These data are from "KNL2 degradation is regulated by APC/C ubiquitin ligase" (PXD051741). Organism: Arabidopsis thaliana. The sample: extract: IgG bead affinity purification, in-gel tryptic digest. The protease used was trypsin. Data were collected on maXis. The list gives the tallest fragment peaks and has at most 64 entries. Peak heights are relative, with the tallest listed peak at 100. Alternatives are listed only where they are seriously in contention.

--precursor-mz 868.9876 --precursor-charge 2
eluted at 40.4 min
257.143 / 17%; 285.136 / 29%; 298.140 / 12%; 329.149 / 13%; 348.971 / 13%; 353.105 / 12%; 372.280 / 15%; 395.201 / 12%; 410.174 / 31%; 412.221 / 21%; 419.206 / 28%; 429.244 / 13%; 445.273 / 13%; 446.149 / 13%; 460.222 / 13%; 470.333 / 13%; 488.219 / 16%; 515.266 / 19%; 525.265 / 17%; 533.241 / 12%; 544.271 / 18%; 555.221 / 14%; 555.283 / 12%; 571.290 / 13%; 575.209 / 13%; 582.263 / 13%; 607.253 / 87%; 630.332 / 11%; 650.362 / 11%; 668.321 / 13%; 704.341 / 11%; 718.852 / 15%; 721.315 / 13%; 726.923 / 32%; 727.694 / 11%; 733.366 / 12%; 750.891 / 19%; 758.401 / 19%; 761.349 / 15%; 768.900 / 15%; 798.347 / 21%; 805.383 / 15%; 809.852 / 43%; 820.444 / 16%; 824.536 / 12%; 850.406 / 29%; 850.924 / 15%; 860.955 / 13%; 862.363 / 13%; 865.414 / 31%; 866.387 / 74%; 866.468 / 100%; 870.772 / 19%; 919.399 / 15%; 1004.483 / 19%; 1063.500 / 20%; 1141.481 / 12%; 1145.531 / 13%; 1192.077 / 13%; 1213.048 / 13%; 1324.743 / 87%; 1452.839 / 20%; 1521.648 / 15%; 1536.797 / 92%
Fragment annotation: y4 445.273 | y12 1324.743 | y13 +K 1452.839 | y13++ 726.923 | b2 +HF 285.136 | a2 257.143
Call: HFKPIVEQALEANLK
Assignment confidence: low, 60%